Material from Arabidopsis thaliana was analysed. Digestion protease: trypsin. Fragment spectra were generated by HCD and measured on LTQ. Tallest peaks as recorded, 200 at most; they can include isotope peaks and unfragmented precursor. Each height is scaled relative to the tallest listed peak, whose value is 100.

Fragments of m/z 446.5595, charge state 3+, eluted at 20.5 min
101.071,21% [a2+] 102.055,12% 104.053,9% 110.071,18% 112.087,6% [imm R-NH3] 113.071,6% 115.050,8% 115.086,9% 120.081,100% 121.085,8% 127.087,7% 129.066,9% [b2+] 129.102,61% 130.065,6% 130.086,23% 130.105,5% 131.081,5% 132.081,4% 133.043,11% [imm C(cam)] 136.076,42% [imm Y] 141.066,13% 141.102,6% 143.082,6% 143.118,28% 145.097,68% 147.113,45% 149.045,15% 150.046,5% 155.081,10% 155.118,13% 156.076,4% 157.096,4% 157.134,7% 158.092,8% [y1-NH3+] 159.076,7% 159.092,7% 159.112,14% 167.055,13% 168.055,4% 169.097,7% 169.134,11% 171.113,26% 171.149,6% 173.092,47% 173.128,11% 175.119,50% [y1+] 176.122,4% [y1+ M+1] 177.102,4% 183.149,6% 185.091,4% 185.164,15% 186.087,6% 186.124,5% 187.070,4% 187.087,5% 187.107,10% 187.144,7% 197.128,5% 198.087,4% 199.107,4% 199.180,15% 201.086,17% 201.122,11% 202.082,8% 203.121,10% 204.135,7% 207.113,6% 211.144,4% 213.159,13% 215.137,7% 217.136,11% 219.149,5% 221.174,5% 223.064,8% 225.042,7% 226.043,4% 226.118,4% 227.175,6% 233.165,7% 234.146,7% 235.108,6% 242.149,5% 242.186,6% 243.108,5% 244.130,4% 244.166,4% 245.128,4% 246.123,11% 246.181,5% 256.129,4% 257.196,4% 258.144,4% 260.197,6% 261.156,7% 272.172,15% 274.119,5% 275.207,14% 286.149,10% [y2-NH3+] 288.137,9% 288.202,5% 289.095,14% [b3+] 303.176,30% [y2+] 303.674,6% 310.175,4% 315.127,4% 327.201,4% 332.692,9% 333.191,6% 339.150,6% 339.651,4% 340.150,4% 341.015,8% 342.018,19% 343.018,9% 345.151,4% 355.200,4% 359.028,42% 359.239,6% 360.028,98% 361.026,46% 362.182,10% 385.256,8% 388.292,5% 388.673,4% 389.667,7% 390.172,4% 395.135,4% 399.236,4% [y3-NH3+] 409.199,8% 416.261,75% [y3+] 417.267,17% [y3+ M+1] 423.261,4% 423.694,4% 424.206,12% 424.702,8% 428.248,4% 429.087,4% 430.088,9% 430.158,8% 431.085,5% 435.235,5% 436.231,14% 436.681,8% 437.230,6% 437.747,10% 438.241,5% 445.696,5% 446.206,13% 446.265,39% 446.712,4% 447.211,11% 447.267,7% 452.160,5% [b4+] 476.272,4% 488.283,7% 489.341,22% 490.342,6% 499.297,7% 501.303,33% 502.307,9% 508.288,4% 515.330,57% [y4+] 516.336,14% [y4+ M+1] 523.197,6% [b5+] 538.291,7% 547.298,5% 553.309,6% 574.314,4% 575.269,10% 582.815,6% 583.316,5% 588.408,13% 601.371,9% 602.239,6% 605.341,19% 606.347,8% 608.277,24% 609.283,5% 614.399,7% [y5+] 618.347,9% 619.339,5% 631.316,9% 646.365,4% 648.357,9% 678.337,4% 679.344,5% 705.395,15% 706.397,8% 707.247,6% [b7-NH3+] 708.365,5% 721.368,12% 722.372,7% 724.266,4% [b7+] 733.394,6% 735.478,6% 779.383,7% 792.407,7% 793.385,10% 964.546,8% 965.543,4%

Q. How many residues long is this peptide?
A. Residues: 12.

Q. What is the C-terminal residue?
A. Arginine, R.

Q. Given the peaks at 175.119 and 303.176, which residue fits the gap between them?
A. Here the gap is 128.057, a match for glutamine (Q) with its residue mass of 128.059.

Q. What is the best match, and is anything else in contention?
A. AGC[Carbamidomethyl]YASNVVIQR (0.99)
Probably mixed in: TAAENDFVTLKK (3+), giving y1+ 147.113, b2+ 173.092, b3+ 244.130, y2+ 275.207, y3+ 388.292, y4+ 489.341, y5+ 588.408, b6+ 602.239, y6+ 735.478, y8+ 964.546